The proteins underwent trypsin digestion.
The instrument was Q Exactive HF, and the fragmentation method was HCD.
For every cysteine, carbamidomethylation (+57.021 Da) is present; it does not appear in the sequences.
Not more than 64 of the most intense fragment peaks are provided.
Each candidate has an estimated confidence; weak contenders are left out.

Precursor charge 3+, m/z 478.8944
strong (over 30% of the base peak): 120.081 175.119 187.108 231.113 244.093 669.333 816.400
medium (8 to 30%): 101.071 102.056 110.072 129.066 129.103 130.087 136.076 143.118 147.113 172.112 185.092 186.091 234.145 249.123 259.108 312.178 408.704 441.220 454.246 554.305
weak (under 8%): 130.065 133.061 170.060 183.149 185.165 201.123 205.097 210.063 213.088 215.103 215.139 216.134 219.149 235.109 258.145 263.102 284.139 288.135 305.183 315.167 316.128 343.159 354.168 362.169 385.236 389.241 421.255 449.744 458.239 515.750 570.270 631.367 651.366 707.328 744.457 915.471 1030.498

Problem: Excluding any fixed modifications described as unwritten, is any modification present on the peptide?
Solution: No, there is none to report.

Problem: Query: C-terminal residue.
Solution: Arginine, symbol R.

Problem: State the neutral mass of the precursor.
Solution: Taking the proton mass 1.00728 off the m/z and then multiplying by 3 gives 1433.661 Da.

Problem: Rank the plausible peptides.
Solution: EFGADVFDLEHR
Probability correct: 0.99

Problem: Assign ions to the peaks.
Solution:
175.12	y1
312.18	y2
441.22	y3
554.31	y4
669.33	y5
816.40	y6
408.70	y6²⁺
915.47	y7
458.24	y7²⁺
1030.50	y8
515.75	y8²⁺
259.11	b2-H2O
316.13	b3-H2O
102.06	a1
249.12	a2
101.07	int(GA-CO)
129.07	int(GA)
187.11	int(DV-CO)
205.10	int(FG)
215.10	int(DV)
235.11	int(FD-CO)
244.09	int(GAD)
263.10	int(FD)
343.16	int(GADV)
362.17	int(DVF)
110.07	immonium H
120.08	immonium F